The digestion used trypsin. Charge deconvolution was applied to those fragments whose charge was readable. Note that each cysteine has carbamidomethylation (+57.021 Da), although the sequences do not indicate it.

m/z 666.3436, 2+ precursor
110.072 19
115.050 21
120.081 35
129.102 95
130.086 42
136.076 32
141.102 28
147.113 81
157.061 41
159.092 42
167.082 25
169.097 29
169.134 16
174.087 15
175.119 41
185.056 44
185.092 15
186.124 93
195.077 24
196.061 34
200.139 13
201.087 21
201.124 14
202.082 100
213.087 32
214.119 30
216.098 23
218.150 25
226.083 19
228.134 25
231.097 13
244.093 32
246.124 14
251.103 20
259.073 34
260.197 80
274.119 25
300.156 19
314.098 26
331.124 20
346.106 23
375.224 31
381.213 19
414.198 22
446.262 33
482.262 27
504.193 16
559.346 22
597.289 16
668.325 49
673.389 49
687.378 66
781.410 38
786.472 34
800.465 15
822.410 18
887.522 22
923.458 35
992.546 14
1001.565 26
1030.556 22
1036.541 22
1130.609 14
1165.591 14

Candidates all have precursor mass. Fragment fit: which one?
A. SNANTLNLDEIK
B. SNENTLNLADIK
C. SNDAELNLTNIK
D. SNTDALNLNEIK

Result: B, SNENTLNLADIK. Totals of matched b and y ions: 4 for A, 12 for B, 4 for C and 4 for D.

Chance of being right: 99%
Ions assigned:
202.082 b2
129.102 y1-18
147.113 y1
260.197 y2
673.389 y6
185.056 b2-17
130.086 y1-17
786.472 y7
446.262 y4
375.224 y3
1001.565 y9
314.098 b3-17
887.522 y8
414.198 int. NLAD
559.346 y5
331.124 b3
300.156 int. LAD
174.087 a2
1130.609 y10